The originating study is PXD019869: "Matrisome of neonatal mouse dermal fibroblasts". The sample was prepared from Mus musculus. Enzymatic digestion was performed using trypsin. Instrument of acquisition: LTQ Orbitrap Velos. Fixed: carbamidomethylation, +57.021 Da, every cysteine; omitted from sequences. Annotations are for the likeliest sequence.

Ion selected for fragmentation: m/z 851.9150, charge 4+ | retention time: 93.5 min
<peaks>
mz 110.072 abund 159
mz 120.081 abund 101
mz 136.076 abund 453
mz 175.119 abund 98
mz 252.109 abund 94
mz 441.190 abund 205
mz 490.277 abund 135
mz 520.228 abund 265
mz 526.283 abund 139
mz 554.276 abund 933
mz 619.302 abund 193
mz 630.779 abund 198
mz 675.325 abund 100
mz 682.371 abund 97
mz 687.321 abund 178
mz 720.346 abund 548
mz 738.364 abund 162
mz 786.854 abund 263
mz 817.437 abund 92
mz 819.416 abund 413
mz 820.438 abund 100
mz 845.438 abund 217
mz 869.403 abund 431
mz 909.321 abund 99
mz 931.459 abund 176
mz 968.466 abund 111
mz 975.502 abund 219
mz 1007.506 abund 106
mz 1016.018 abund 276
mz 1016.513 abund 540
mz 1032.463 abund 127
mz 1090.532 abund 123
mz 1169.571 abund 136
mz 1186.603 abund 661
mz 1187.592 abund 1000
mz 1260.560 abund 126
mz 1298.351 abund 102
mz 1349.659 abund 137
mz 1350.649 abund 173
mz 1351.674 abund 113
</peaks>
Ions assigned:
110.072	immonium H
120.081	immonium F
136.076	immonium Y
175.119	y1
252.109	y4-NH3²⁺
441.190	b4
490.277	b5-CH4SO
520.228	y4
526.283	a5
554.276	b5
619.302	y5
630.779	b11²⁺
687.321	b12²⁺
720.346	y6
738.364	b7
819.416	y7
869.403	b8
931.459	y16²⁺
968.466	b9-CH4SO
975.502	y9
1007.506	y18-H2O²⁺
1016.513	y18²⁺
1032.463	b9
1090.532	y10
1169.571	y11-H2O
1187.592	y11
1260.560	b11
1350.649	y12
Best candidate: HGM[+15.9949]VIPSMYNNLGLFINHYPN[+0.9840]GVVTVNCAR
Confidence: very likely
Competing matches: H[+15.9949]GMVIPSMYNNLGLFINHYPN[+0.9840]GVVTVNCAR [long shot]
Same sequence; the site is what is uncertain.
Molecular formula: C150H230N42O43S3; Theoretical neutral mass: 3403.6264 Da; Explained intensity: 77%; Bond coverage: 17 of 29; Protein match: Periostin (Postn, Q62009); Protein positions: 183-212; Protein's organism: Mus musculus; Neutral mass: 3403.631 Da